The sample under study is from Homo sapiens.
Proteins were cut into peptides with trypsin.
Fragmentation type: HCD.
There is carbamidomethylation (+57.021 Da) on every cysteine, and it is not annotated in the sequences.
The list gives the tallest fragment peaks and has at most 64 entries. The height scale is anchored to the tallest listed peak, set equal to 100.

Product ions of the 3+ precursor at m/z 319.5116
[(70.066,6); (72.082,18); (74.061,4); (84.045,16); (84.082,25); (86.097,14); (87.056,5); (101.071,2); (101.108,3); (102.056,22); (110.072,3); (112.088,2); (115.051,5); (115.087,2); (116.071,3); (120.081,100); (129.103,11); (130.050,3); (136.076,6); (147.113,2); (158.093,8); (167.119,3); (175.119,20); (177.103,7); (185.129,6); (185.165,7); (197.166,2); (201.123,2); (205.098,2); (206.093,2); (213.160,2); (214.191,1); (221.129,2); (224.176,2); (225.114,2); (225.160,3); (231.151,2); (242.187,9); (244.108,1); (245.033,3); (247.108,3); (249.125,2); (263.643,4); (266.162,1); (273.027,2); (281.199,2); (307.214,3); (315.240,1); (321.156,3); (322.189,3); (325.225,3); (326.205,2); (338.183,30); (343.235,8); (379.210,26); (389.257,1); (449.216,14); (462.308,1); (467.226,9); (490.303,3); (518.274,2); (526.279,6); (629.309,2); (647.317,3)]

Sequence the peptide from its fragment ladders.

The neutral mass is 955.513 Da for the 3+ precursor at m/z 319.5116.

Reading from the C-terminal end, the y series starts at water plus a proton (19.018):
y1 175.119: +156.101 = R
y2 338.183: +163.064 = Y
y3 467.226: +129.043 = E
Gap between the last y ion and the whole peptide (MH+): 489.29 = residues not identified by this step

b ladder (N-terminus first), start = proton (1.007):
b2 242.187: +241.180 = possibly K + L/I (order not shown)
b3 343.235: +101.048 = T
b4 490.303: +147.068 = F
Last b ion to whole peptide (MH+, less water): 448.21 = residues not identified by this step

Sequence with mass gaps: [241.180 Da]TFEYR.

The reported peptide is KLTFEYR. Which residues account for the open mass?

241.180 = KL (calculated 241.179)
Its calculated mass is 955.513 Da, and the precursor gives 955.513.

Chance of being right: 99%
Matched peaks:
- y1, 175.119
- y2, 338.183
- y3, 467.226
- b2, 242.187
- b3, 343.235
- b4, 490.303
- y1-NH3, 158.093
- y2-NH3, 321.156
- y3-H2O, 449.216
- y3-H2O++, 225.114
- b2-H2O, 224.176
- b2-NH3, 225.160
- b3-H2O, 325.225
- b3-NH3, 326.205
- a1, 101.108
- a2, 214.191
- a3, 315.240
- a4, 462.308
- int TF-CO, 221.129
- int TF, 249.125
- T immonium, 74.061
- E-H2O immonium, 84.045
- K-NH3 immonium, 84.082
- L/I immonium, 86.097
- E immonium, 102.056
- R-NH3 immonium, 112.088
- F immonium, 120.081
- Y immonium, 136.076